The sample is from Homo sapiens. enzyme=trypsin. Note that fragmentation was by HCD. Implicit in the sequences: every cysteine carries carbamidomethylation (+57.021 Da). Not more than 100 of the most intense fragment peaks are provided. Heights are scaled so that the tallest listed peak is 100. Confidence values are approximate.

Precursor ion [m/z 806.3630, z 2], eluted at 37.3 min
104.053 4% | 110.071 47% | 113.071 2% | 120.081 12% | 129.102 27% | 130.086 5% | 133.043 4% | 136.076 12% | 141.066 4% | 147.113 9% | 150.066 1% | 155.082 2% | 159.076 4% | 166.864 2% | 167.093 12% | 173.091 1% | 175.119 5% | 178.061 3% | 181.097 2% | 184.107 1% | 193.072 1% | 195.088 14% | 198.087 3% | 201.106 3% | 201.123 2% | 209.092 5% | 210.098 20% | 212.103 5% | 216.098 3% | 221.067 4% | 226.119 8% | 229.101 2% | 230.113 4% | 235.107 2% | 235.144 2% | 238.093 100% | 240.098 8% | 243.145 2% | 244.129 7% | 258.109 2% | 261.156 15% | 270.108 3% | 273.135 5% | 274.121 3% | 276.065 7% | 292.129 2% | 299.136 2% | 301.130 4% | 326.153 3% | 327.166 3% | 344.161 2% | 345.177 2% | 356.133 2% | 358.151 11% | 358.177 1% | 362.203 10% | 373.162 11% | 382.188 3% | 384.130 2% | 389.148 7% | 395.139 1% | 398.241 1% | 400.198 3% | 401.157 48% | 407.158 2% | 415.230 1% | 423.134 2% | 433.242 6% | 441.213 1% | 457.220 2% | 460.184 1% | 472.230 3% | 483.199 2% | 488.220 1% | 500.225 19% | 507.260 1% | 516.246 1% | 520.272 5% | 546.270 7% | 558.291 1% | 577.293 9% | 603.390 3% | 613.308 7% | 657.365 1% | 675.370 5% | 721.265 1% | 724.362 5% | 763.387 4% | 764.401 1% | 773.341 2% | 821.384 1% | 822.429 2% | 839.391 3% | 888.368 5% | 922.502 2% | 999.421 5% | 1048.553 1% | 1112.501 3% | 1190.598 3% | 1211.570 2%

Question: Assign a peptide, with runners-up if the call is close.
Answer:
1. (carb)-GHYVLCDFGSATNK, 0.99

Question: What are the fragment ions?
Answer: 147.113 -> y1, 261.156 -> y2, 362.203 -> y3, 433.242 -> y4, 520.272 -> y5, 577.293 -> y6, 724.362 -> y7, 839.391 -> y8, 999.421 -> y9, 1112.501 -> y10, 1211.570 -> y11, 238.093 -> b2, 401.157 -> b3, 500.225 -> b4, 613.308 -> b5, 773.341 -> b6, 888.368 -> b7, 129.102 -> y1-H2O, 130.086 -> y1-NH3, 243.145 -> y2-H2O, 244.129 -> y2-NH3, 345.177 -> y3-NH3, 415.230 -> y4-H2O, 821.384 -> y8-H2O, 210.098 -> a2, 373.162 -> a3, 472.230 -> a4, 141.066 -> int(SA-H2O), 155.082 -> int(AT-H2O), 159.076 -> int(SA), 173.091 -> int(AT), 198.087 -> int(TN-H2O), 216.098 -> int(TN), 273.135 -> int(HY-CO), 274.121 -> int(LC), 276.065 -> int(CD), 292.129 -> int(FGS), 301.130 -> int(HY), 389.148 -> int(LCD), 400.198 -> int(HYV), 407.158 -> int(DFGS), 423.134 -> int(CDF), 488.220 -> int(VLCD), 110.071 -> Imm-H, 120.081 -> Imm-F, 133.043 -> Imm-C(cam), 136.076 -> Imm-Y

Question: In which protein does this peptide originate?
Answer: AP2-associated protein kinase 1 (AAK1, Q2M2I8), residues 188 to 201.